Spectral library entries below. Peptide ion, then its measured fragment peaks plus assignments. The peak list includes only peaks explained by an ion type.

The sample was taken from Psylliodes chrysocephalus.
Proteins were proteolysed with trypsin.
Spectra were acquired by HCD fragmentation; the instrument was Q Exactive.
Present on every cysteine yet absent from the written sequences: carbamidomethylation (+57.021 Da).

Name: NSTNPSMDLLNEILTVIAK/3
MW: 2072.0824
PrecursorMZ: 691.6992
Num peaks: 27
147.1126 17 y1
174.0874 20 a2
201.1235 31 y2-NH3
202.0825 37 b2
216.0975 17 internal TN
218.1497 33 y2
226.0817 14 internal NE-H2O
228.1340 22 internal LN
229.1184 19 internal DL
244.0927 30 internal NE
285.1191 15 b3-H2O
331.2345 29 y3
357.1756 19 internal LNE
399.1617 28 b4-H2O
417.1713 21 b4
430.3012 22 y4
431.1589 40 internal PSMD
531.3484 47 y5
644.4334 100 y6
757.5178 69 y7
847.3271 38 b8
886.5624 39 y8
942.4015 8 b9-H2O
943.3858 20 b9-NH3
960.4042 29 b9
1000.6036 71 y9
1113.6777 14 y10
ID confidence: 0.99